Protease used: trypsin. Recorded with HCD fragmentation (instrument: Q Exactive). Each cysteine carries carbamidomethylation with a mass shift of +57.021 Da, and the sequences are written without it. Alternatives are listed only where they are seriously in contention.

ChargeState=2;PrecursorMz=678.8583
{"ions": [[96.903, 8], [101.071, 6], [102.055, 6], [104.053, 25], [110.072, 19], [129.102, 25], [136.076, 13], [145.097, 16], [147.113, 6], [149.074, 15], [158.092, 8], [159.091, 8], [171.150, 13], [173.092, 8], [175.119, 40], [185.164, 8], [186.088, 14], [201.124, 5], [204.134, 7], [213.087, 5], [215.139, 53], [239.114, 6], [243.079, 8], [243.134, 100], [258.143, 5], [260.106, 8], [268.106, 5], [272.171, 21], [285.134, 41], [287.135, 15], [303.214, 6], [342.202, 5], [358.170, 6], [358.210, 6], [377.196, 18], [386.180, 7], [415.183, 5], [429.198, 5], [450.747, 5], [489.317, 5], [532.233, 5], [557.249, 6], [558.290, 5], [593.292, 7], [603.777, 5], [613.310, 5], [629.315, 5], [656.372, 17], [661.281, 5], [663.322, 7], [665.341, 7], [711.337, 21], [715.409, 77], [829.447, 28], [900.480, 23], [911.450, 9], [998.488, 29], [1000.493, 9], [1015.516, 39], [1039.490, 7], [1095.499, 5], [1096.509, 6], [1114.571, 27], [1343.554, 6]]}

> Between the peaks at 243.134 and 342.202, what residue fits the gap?
With a residue mass of 99.068, valine (V) matches the gap of 99.068.

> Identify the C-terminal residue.
R, arginine.

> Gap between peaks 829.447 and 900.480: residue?
A gap of 71.033 fits alanine (A), residue mass 71.037.

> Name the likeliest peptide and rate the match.
1) LEVDANPESVKR (99%)

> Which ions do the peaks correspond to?
175.119 -> y1 | 303.214 -> y2 | 489.317 -> y4 | 715.409 -> y6 | 358.210 -> y6++ | 829.447 -> y7 | 900.480 -> y8 | 450.747 -> y8++ | 1015.516 -> y9 | 243.134 -> b2 | 342.202 -> b3 | 158.092 -> y1-NH3 | 998.488 -> y9-NH3 | 613.310 -> y11-H2O++ | 215.139 -> a2 | 186.088 -> int AN | 415.183 -> int EVDA | 102.055 -> immonium E

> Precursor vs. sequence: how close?
The computed m/z is 678.8595; the error is therefore -1.8 ppm.

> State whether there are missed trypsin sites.
The peptide has 1, after K11.

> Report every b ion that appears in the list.
b2 and b3.